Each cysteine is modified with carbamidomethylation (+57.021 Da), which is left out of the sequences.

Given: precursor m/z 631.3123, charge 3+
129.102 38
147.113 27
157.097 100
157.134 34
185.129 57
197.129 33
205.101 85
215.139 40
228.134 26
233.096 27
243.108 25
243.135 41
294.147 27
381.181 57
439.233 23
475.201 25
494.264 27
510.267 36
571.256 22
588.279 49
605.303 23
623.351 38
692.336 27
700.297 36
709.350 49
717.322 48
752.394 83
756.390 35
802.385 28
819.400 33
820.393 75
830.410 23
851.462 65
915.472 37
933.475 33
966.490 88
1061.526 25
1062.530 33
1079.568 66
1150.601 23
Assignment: TMQNLEIELQ(-17.03)SQLSM(+15.99)K
Confidence: 55%
Could also be: TMQNLEIELQSQ(-17.03)LSM(+15.99)K, probability 20%
The site of the modification is ambiguous.
Neutral mass: 1890.915 Da
Fragment annotation (best match):
a2	205.101
y7	820.393
y3	381.181
y6	709.350
b5	588.279
b6	717.322
int. LE	243.135
int. LE-28	215.139
y1-18	129.102
y8-18	915.472
b6-17	700.297
y7-64	756.390
y8	933.475
y9	1062.530
y7-18	802.385
b2	233.096
y4	494.264
y2	294.147
y6-17	692.336
y1	147.113
int. NL	228.134
b4	475.201
int. QN	243.108
b7	830.410
y5-17	605.303
b5-17	571.256

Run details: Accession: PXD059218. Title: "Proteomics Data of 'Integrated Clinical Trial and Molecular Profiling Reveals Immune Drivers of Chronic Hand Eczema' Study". In terms of species, the sample is from Homo sapiens. This study profiled chronic hand eczema patients and ran a placebo-controlled trial of dupilumab over 16 weeks. Shotgun proteomics was done on lesional skin biopsies at baseline and week 16, and on serum from patients and healthy donors. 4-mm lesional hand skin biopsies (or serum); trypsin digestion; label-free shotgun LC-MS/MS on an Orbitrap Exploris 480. The protease here was trypsin. Note that the data were acquired on Orbitrap Exploris 480 with HCD fragmentation.